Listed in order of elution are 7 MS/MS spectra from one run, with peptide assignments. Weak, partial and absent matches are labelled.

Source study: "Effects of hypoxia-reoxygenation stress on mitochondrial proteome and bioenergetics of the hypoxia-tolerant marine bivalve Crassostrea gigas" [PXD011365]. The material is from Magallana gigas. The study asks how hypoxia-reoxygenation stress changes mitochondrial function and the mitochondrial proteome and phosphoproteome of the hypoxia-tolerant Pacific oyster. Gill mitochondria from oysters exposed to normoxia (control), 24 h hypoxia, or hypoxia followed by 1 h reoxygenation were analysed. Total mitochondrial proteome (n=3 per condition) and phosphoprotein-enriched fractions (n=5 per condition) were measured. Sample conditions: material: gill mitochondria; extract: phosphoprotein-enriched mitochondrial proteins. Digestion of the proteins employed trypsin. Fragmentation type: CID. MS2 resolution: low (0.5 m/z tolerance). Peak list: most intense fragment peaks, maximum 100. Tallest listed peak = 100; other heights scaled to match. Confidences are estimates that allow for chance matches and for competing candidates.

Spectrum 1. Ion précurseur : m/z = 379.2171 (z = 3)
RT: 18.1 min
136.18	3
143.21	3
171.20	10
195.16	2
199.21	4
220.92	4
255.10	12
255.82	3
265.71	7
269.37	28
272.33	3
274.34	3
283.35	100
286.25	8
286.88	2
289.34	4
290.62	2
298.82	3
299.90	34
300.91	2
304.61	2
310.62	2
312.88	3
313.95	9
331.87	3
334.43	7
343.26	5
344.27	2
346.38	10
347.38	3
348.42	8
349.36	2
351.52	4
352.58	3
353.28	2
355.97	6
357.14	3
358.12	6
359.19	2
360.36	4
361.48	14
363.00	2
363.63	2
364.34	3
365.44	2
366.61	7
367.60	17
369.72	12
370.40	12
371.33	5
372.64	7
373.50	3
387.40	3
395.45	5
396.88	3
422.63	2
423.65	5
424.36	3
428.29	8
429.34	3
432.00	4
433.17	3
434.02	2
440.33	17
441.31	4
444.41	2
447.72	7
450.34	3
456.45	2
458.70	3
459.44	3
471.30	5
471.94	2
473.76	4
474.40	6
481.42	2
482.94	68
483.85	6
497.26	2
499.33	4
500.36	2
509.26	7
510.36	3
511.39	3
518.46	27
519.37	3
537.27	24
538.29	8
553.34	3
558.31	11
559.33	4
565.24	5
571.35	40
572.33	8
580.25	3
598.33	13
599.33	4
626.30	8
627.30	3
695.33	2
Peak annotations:
* 343.26 = y_3
* 440.33 = y_4
* 537.27 = y_5
* 269.37 = y_5(2+)
* 482.94 = y_9(2+)
* 518.46 = y_10(2+)
* 171.20 = b_2
* 598.33 = b_6
* 299.90 = b_6(2+)
* 255.10 = y_2-17
* 441.31 = y_4 iso1
* 538.29 = y_5 iso1
* 599.33 = b_6 iso1
Candidate peptides:
- VAVRGDPPAPR selected as M+1, probability 90%

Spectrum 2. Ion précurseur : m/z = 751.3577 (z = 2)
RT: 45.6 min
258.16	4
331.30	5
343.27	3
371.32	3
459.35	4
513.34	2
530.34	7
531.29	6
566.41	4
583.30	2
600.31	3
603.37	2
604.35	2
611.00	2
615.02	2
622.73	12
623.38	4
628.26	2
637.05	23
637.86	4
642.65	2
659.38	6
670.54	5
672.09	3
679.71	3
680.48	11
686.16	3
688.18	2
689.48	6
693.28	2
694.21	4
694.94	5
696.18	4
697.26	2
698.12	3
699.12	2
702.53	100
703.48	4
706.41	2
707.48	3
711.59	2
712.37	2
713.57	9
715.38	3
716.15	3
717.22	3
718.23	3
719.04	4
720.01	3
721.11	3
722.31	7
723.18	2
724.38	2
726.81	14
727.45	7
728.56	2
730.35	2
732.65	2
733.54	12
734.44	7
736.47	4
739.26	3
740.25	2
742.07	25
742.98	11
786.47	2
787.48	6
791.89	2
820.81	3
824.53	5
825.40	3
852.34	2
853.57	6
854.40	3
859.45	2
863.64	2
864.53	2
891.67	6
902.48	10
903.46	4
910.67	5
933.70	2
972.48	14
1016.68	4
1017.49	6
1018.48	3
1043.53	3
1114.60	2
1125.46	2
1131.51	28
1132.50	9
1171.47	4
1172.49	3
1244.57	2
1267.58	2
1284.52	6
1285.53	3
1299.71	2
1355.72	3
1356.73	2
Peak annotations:
* 331.30 = y_3
* 459.35 = y_4
* 530.34 = y_5
* 659.38 = y_6
* 787.48 = y_7
* 902.48 = y_8
* 1017.49 = y_9
* 1131.51 = y_10
* 622.73 = y_11(2+)
* 680.48 = y_12(2+)
* 258.16 = b_3
* 371.32 = b_4
* 600.31 = b_6
* 715.38 = b_7
* 972.48 = b_9
* 1043.53 = b_10
* 1171.47 = b_11
* 1284.52 = b_12
* 1355.72 = b_13
* 1114.60 = y_10-17
* 583.30 = b_6-17
* 1267.58 = b_12-17
* 343.27 = a_4
* 742.07 = parent-18(2+)
* 903.46 = y_8 iso1
* 1018.48 = y_9 iso1
* 1132.50 = y_10 iso1
* 1172.49 = b_11 iso1
* 1285.53 = b_12 iso1
* 1356.73 = b_13 iso1
Candidate peptides:
- AADLNN[+0.9840]DQEAQIAK, probability 65%
- AADLN[+0.9840]NDQEAQIAK, probability 30%
These differ only in where the modification sits.

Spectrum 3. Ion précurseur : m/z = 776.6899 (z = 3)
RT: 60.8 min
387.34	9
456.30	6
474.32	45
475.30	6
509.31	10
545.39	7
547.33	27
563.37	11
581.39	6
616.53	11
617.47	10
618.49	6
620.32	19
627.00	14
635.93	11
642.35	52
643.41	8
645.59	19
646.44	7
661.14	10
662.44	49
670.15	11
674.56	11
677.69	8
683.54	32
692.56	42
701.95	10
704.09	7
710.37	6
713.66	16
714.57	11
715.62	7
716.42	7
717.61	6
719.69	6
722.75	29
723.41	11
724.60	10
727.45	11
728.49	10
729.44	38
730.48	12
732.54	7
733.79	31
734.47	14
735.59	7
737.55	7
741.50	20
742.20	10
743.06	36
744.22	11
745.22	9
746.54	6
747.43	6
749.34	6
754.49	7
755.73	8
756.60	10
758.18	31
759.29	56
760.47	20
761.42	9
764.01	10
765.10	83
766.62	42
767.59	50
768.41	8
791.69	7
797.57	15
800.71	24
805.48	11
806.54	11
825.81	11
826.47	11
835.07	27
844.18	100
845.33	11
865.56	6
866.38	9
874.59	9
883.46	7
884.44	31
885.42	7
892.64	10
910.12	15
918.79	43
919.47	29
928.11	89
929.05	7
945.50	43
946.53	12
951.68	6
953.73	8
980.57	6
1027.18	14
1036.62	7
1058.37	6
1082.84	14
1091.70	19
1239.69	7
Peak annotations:
* 474.32 = y_4
* 545.39 = y_5
* 642.35 = y_6
* 729.44 = y_7
* 945.50 = y_9
* 674.56 = y_12(2+)
* 766.62 = y_14(2+)
* 874.59 = y_16(2+)
* 581.39 = b_6
* 884.44 = b_9
* 635.93 = b_12(2+)
* 692.56 = b_13(2+)
* 743.06 = b_14(2+)
* 800.71 = b_15(2+)
* 844.18 = b_16(2+)
* 892.64 = b_17(2+)
* 928.11 = b_18(2+)
* 1027.18 = b_20(2+)
* 1091.70 = b_21(2+)
* 456.30 = y_4-18
* 826.47 = y_8-18
* 865.56 = y_16-18(2+)
* 1036.62 = y_20-18(2+)
* 563.37 = b_6-18
* 683.54 = b_13-18(2+)
* 835.07 = b_16-18(2+)
* 883.46 = b_17-18(2+)
* 475.30 = y_4 iso1
* 643.41 = y_6 iso1
* 730.48 = y_7 iso1
* 885.42 = b_9 iso1
* 946.53 = y_9 iso1
Candidate peptides:
- HTLAGTTDSPC[+71.0371]DLTDSPAPTEK, probability 70%

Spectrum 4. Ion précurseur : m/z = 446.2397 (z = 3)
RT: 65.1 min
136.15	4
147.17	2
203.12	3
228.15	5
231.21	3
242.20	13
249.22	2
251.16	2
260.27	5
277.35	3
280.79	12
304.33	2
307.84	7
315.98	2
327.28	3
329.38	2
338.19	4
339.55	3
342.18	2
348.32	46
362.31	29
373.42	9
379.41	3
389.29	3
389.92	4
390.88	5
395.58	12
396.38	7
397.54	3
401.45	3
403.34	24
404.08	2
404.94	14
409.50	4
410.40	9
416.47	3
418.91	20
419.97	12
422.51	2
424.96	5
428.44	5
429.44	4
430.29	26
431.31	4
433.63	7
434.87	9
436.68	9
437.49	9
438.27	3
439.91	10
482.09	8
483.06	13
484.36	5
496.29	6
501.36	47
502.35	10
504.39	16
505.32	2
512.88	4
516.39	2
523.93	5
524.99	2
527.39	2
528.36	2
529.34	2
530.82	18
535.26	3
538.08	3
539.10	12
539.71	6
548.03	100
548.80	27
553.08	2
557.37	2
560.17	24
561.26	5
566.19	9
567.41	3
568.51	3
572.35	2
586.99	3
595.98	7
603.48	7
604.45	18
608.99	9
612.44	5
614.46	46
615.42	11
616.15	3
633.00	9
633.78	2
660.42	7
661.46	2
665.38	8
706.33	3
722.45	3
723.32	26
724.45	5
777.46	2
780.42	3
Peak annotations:
* 260.27 = y_2
* 373.42 = y_3
* 501.36 = y_4
* 614.46 = y_5
* 777.46 = y_6
* 560.17 = b_4
* 280.79 = b_4(2+)
* 723.32 = b_5
* 362.31 = b_5(2+)
* 418.91 = b_6(2+)
* 483.06 = b_7(2+)
* 242.20 = y_2-18
* 136.15 = Y immonium
* 502.35 = y_4 iso1
* 561.26 = b_4 iso1
* 615.42 = y_5 iso1
* 724.45 = b_5 iso1
Candidate peptides:
- C[+71.0371]RNDYIQILK, probability 70%

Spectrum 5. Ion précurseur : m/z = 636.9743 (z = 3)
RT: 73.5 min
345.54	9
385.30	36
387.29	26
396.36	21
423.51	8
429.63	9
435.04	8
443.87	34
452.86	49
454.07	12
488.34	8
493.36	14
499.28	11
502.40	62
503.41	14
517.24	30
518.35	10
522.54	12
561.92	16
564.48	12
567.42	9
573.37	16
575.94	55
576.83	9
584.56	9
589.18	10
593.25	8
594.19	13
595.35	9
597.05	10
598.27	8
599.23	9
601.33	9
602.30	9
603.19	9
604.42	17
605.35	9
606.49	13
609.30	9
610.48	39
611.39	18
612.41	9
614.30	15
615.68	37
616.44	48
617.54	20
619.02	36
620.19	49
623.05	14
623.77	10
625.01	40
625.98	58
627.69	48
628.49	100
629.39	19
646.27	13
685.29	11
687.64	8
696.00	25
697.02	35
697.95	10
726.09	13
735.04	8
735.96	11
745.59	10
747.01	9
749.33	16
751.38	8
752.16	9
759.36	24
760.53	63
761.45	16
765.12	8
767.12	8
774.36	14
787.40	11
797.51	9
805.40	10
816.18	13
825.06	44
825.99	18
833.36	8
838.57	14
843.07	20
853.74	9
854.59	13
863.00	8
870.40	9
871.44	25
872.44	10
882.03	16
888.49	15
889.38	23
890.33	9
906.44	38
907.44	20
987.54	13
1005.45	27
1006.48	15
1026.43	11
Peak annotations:
* 517.24 = y_5
* 646.27 = y_6
* 759.36 = y_7
* 906.44 = y_8
* 1005.45 = y_9
* 610.48 = y_11(2+)
* 452.86 = b_8(2+)
* 502.40 = b_9(2+)
* 575.94 = b_10(2+)
* 697.02 = b_12(2+)
* 745.59 = b_13(2+)
* 838.57 = b_15(2+)
* 882.03 = b_16(2+)
* 518.35 = y_5 iso1
* 907.44 = y_8 iso1
* 1006.48 = y_9 iso1
Candidate peptides:
- HN[+0.9840]GDHQTIVFLEPGESK, probability 90%

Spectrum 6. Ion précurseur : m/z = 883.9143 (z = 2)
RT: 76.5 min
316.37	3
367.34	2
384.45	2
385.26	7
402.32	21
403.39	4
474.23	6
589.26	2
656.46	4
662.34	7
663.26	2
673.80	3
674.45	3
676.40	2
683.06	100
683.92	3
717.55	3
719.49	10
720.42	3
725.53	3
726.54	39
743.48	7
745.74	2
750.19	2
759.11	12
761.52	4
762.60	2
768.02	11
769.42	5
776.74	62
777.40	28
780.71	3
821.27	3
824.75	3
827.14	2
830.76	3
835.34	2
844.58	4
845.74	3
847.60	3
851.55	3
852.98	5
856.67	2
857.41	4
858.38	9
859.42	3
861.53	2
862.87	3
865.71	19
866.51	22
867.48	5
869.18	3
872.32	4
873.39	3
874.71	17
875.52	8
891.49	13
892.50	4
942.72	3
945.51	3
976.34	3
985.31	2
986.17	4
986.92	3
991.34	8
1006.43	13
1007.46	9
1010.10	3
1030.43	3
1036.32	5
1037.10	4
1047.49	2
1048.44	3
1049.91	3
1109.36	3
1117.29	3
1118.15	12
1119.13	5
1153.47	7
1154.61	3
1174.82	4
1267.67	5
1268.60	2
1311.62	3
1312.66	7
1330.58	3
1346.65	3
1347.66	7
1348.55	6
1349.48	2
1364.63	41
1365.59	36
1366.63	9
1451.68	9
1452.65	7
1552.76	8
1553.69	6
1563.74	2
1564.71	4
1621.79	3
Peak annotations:
* 402.32 = y_4
* 662.34 = y_6
* 719.49 = y_7
* 891.49 = y_9
* 1006.43 = y_10
* 1153.47 = y_11
* 1267.67 = y_12
* 1364.63 = y_13
* 683.06 = y_13(2+)
* 1451.68 = y_14
* 726.54 = y_14(2+)
* 1552.76 = y_15
* 776.74 = y_15(2+)
* 761.52 = b_7
* 1048.44 = b_10
* 1563.74 = b_15
* 1346.65 = y_13-18
* 768.02 = y_15-18(2+)
* 743.48 = b_7-18
* 858.38 = b_8-18
* 1030.43 = b_10-18
* 874.71 = parent-18(2+)
* 403.39 = y_4 iso1
* 663.26 = y_6 iso1
* 720.42 = y_7 iso1
* 762.60 = b_7 iso1
* 892.50 = y_9 iso1
* 1007.46 = y_10 iso1
* 1154.61 = y_11 iso1
* 1268.60 = y_12 iso1
* 1452.65 = y_14 iso1
* 1553.69 = y_15 iso1
Candidate peptides:
- TITSPNFDN[+0.9840]GGPYPTGK, probability 75%

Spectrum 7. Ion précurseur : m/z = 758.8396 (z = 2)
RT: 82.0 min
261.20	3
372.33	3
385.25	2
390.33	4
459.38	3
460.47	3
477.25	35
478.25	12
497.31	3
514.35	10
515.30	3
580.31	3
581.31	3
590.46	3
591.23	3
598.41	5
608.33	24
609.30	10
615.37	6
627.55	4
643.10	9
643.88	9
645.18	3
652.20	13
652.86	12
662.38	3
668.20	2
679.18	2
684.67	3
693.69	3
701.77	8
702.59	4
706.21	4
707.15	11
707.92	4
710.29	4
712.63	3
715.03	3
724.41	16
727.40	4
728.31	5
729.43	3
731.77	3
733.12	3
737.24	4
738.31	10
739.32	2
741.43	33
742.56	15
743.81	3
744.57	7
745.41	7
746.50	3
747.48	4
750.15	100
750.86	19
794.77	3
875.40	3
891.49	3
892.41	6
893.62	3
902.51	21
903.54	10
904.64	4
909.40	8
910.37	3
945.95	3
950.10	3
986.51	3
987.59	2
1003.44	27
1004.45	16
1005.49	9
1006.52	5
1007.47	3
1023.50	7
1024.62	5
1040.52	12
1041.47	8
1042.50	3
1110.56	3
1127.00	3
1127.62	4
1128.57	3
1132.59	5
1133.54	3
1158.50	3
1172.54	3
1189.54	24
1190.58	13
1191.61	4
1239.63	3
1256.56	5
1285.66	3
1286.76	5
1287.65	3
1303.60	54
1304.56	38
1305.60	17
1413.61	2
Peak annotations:
* 261.20 = y_2
* 390.33 = y_3
* 477.25 = y_4
* 608.33 = y_5
* 902.51 = y_7
* 1003.44 = y_8
* 1132.59 = y_9
* 1189.54 = y_10
* 1303.60 = y_11
* 652.20 = y_11(2+)
* 385.25 = b_4
* 514.35 = b_5
* 615.37 = b_6
* 909.40 = b_8
* 1040.52 = b_9
* 1127.62 = b_10
* 1256.56 = b_11
* 738.31 = y_6-17
* 986.51 = y_8-17
* 1172.54 = y_10-17
* 1285.66 = y_11-18
* 497.31 = b_5-17
* 745.41 = b_7-17
* 891.49 = b_8-18
* 892.41 = b_8-17
* 1023.50 = b_9-17
* 1110.56 = b_10-17
* 1239.63 = b_11-17
* 750.15 = parent-18(2+)
* 478.25 = y_4 iso1
* 515.30 = b_5 iso1
* 609.30 = y_5 iso1
* 739.32 = y_6-17 iso1
* 746.50 = b_7-17 iso1
* 903.54 = y_7 iso1
* 910.37 = b_8 iso1
* 1004.45 = y_8 iso1
* 1024.62 = b_9-17 iso1
* 1041.47 = b_9 iso1
* 1128.57 = b_10 iso1
* 1133.54 = y_9 iso1
* 1190.58 = y_10 iso1
* 1304.56 = y_11 iso1
Candidate peptides:
- NVNGETFFMSQ[+0.9840]NK, probability 95%